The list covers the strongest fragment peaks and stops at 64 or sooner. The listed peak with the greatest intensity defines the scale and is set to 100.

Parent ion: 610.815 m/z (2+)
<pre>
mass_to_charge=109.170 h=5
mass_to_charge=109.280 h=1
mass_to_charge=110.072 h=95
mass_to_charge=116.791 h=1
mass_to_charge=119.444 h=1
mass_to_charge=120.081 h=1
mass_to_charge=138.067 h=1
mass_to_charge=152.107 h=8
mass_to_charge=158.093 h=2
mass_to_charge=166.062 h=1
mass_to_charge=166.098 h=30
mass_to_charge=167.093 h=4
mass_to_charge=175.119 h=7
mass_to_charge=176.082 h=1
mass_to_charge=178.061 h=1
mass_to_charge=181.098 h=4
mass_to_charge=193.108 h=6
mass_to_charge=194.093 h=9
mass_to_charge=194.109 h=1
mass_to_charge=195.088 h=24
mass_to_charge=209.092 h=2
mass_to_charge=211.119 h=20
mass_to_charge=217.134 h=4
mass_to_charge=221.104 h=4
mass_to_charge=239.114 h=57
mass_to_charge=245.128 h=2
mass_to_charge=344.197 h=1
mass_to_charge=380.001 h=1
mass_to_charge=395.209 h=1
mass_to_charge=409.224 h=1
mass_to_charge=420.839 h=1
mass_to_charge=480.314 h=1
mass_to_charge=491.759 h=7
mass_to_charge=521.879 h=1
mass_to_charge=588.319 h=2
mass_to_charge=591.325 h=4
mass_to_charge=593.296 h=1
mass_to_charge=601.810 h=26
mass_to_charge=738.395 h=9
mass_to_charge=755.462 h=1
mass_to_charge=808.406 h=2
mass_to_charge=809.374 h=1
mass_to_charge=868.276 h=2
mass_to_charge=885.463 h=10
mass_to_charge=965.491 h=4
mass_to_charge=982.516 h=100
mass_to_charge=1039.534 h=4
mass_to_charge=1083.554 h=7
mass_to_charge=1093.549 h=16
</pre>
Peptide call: HTPFFK[+68.0262]GYR (prob. 0.90)
PTMs: crotonylation on K6 | Calculated mass: 1219.6138 Da | Intensity explained: 74% | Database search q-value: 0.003 | From protein: Elongation factor Tu (tufA, P0A6N3) | Neutral mass: 1219.615 Da
Matched peaks:
<pre>
mass_to_charge=109.170 h=5 annotation=n/a
mass_to_charge=109.280 h=1 annotation=n/a
mass_to_charge=110.072 h=95 annotation=imm(H)
mass_to_charge=116.791 h=1 annotation=n/a
mass_to_charge=119.444 h=1 annotation=n/a
mass_to_charge=120.081 h=1 annotation=imm(F)
mass_to_charge=138.067 h=1 annotation=n/a
mass_to_charge=152.107 h=8 annotation=n/a
mass_to_charge=158.093 h=2 annotation=y1-NH3
mass_to_charge=166.062 h=1 annotation=n/a
mass_to_charge=166.098 h=30 annotation=n/a
mass_to_charge=167.093 h=4 annotation=n/a
mass_to_charge=175.119 h=7 annotation=y1
mass_to_charge=176.082 h=1 annotation=n/a
mass_to_charge=178.061 h=1 annotation=n/a
mass_to_charge=181.098 h=4 annotation=n/a
mass_to_charge=193.108 h=6 annotation=n/a
mass_to_charge=194.093 h=9 annotation=n/a
mass_to_charge=194.109 h=1 annotation=n/a
mass_to_charge=195.088 h=24 annotation=n/a
mass_to_charge=209.092 h=2 annotation=n/a
mass_to_charge=211.119 h=20 annotation=a2
mass_to_charge=217.134 h=4 annotation=internal-PF-CO
mass_to_charge=221.104 h=4 annotation=b2-H2O
mass_to_charge=239.114 h=57 annotation=b2
mass_to_charge=245.128 h=2 annotation=internal-PF
mass_to_charge=344.197 h=1 annotation=internal-FK[+68.0262]
mass_to_charge=380.001 h=1 annotation=n/a
mass_to_charge=395.209 h=1 annotation=y3
mass_to_charge=409.224 h=1 annotation=n/a
mass_to_charge=420.839 h=1 annotation=n/a
mass_to_charge=480.314 h=1 annotation=n/a
mass_to_charge=491.759 h=7 annotation=y7^2
mass_to_charge=521.879 h=1 annotation=n/a
mass_to_charge=588.319 h=2 annotation=internal-PFFK[+68.0262]
mass_to_charge=591.325 h=4 annotation=y4
mass_to_charge=593.296 h=1 annotation=n/a
mass_to_charge=601.810 h=26 annotation=precursor-H2O^2
mass_to_charge=738.395 h=9 annotation=y5
mass_to_charge=755.462 h=1 annotation=n/a
mass_to_charge=808.406 h=2 annotation=internal-PFFK[+68.0262]GY
mass_to_charge=809.374 h=1 annotation=n/a
mass_to_charge=868.276 h=2 annotation=n/a
mass_to_charge=885.463 h=10 annotation=y6
mass_to_charge=965.491 h=4 annotation=y7-NH3
mass_to_charge=982.516 h=100 annotation=y7
mass_to_charge=1039.534 h=4 annotation=n/a
mass_to_charge=1083.554 h=7 annotation=y8
mass_to_charge=1093.549 h=16 annotation=n/a
</pre>

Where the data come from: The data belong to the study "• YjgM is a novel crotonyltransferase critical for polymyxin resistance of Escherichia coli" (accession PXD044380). Material from Escherichia coli was analysed. Recorded for this sample: material: whole-cell protein; genotype: wild type; extract: crotonyl-lysine peptide enrichment. The sample was digested using trypsin. MS/MS on Q Exactive, fragmentation by HCD.